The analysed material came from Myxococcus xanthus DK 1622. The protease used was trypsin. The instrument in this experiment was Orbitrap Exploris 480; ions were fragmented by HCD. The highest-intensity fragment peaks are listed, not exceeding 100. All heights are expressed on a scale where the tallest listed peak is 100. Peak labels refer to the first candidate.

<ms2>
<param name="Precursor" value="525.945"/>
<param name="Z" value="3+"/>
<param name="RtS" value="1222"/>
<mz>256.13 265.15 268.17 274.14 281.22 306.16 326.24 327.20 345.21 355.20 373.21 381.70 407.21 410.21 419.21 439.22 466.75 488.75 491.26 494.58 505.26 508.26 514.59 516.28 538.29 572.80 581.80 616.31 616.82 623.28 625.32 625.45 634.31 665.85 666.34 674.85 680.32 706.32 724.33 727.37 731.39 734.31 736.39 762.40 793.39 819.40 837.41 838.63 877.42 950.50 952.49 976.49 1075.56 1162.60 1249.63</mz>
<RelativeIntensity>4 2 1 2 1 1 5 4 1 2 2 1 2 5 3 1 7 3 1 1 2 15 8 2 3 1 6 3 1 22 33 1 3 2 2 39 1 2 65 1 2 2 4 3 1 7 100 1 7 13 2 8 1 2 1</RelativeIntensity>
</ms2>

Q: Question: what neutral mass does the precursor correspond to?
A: 1574.813 Da [(m/z − 1.00728) × 3].

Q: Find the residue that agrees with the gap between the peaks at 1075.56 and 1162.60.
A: Gap: 87.04 | Match: serine (S) | Residue mass: 87.03

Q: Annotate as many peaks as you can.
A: y4 = 505.26, y5 = 634.31, y6 = 762.40, y6++ = 381.70, y7 = 877.42, y7++ = 439.22, y8 = 976.49, y8++ = 488.75, y9 = 1075.56, y9++ = 538.29, y10 = 1162.60, y10++ = 581.80, y11 = 1249.63, y11++ = 625.32, y12++ = 674.85, y13++ = 731.39, b3 = 327.20, y10-H2O++ = 572.80, y12-H2O++ = 665.85, y12-NH3++ = 666.34, int(VSS-H2O) = 256.13, int(VSS) = 274.14, int(VSSV) = 373.21

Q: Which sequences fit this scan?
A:
1. NLVSSVVDKETQEK, 0.99
Likely interfering peptide: VLLTDTTMR, charge 2, m/z 525.29; its peaks: y2 = 306.16, b3 = 326.24, y3 = 407.21, y4 = 508.26, y5 = 623.28, y6 = 724.33, y7 = 837.41, y8 = 950.50